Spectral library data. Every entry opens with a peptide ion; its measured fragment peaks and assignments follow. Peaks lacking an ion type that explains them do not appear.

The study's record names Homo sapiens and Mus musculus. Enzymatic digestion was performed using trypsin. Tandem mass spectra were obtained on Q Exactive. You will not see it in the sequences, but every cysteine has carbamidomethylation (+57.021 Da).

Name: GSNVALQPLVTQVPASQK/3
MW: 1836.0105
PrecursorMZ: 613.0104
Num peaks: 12
101.071 400 Imm-Q
129.102 650 y1-H2O
130.086 178 y1-NH3
147.112 428 y1
259.102 243 b3
330.176 227 a4
358.170 148 b4
362.202 165 y3
530.292 999 y5
629.359 224 y6
670.348 137 b7
957.531 194 y9
Confidence: 0.99

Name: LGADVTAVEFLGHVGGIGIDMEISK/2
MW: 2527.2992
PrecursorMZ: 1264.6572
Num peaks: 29
120.081 207 Imm-F
129.102 462 y1-H2O
147.112 389 y1
171.112 203 b2
234.145 607 y2
341.216 999 int. GIGI
343.159 183 int. GADV
347.228 445 y3
357.176 623 b4
428.249 314 a5
456.242 234 b5
476.267 175 y4
557.294 459 b6
607.312 524 y5
610.317 272 b7-H2O
628.332 381 b7
722.332 294 y6
727.395 239 b8
838.429 199 b9-H2O
856.440 198 b9
892.448 476 y8
1119.570 661 y11
1218.642 310 y12
1310.668 237 b13
1355.682 260 y13
1409.722 284 b14
1412.720 527 y14
1672.854 253 y16
1801.889 234 y17
Confidence: 0.99

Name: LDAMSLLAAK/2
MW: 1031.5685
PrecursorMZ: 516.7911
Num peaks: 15
129.102 494 y1-H2O
130.086 121 y1-NH3
147.112 313 y1
201.123 764 a2
218.149 235 y2
229.117 999 b2
272.160 114 a3
289.186 298 y3
300.155 424 b3
385.244 378 y4-NH3
402.270 216 y4
602.384 556 y6
733.423 307 y7
804.464 554 y8
919.489 356 y9
Confidence: 0.99